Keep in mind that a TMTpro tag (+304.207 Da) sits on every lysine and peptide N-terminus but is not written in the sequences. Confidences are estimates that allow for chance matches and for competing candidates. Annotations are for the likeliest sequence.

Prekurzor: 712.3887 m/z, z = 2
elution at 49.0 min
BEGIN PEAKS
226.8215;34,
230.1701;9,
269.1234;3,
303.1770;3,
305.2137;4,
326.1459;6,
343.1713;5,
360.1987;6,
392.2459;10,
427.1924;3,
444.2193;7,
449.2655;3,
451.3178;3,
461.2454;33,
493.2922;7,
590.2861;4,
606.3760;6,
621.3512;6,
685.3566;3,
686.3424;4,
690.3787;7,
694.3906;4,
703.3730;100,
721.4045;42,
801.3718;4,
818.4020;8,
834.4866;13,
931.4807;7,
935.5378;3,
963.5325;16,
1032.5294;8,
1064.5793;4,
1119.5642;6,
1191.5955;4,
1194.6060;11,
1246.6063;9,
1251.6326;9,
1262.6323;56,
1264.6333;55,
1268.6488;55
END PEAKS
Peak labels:
303.18 → y2
360.20 → y3
461.25 → y4
590.29 → y5
703.37 → y6
818.40 → y7
931.48 → y8
1032.53 → y9
392.25 → b1
493.29 → b2
606.38 → b3
721.40 → b4
834.49 → b5
963.53 → b6
1064.58 → b7
343.17 → y3-17
444.22 → y4-17
685.36 → y6-18
686.34 → y6-17
801.37 → y7-17
935.54 → a6
305.21 → whole tag
Sequence: STLDLETGQR - near certain, 99%
Modifications: only the fixed ones
Elemental formula: C53[13C]7H103N15[15N]2O22
Monoisotopic mass: 1422.7639 Da
Precursor error: -0.7 ppm
Explained intensity: 51%
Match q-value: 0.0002
Protein's organism: Bdellovibrio bacteriovorus
Residues whose order the peaks leave open: Q9-R10

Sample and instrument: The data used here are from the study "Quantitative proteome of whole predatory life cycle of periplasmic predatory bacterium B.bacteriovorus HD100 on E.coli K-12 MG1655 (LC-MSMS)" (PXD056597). Derived from Bdellovibrio bacteriovorus HD100. The proteins were cleaved with trypsin. The data come from Orbitrap Fusion Lumos.